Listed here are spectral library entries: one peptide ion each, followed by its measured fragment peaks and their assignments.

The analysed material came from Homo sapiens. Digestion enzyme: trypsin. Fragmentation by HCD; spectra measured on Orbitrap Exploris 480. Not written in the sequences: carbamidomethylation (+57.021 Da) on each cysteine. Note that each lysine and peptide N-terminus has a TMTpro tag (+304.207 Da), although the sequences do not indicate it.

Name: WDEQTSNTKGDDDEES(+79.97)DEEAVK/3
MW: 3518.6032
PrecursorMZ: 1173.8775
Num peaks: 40
138.0551 67
168.0656 33
186.0759 17
204.0865 54
230.1702 56
232.1771 16
233.1805 29
305.2149 44 intact tag
366.1396 12
388.2881 23
451.3201 100 y1
463.2991 15 a1
491.2948 25 b1
548.3733 59
550.3861 47 y2
606.3208 47 b2
621.4255 38 y3
735.3606 22 b3
750.4665 18 y4
765.3583 24
833.4504 18
850.4524 13
863.4229 24 b4
879.5110 25 y5
890.9563 44
935.9799 14 b11^2
936.4758 21 b11^2 M+1
940.4916 19
993.9901 16
1051.5039 32 b6
1061.0282 24
1063.5602 13 y7-H3PO4
1111.5532 12
1116.5496 13
1125.5514 37
1135.5503 14
1141.5466 57
1165.5396 16 b7
1437.6666 14
1631.7665 20
How sure: 0.99

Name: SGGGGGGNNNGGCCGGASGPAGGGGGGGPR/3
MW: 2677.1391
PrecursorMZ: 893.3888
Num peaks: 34
110.3396 17
136.0620 27
152.0565 23
250.7101 17
274.7407 20
282.4828 17
296.1983 19
526.5354 22
538.7518 20
540.7641 21
551.7280 18
557.2784 40 y7
558.7538 26
563.3107 42 b4
567.7709 20
579.2481 19
614.3019 25 y8
653.2772 22
671.3219 100 y9
677.3541 54 b6
734.3797 33 b7
743.3710 19
839.4122 94 y11
848.4189 27 b8
849.4222 27 b8 M+1
896.4326 93 y12
962.4680 27 b9
983.4647 100 y13
1054.5112 30 y14
1067.5721 21
1076.5088 38 b10
1111.5229 34 y15
1168.5536 62 y16
1605.8707 25
How sure: 0.99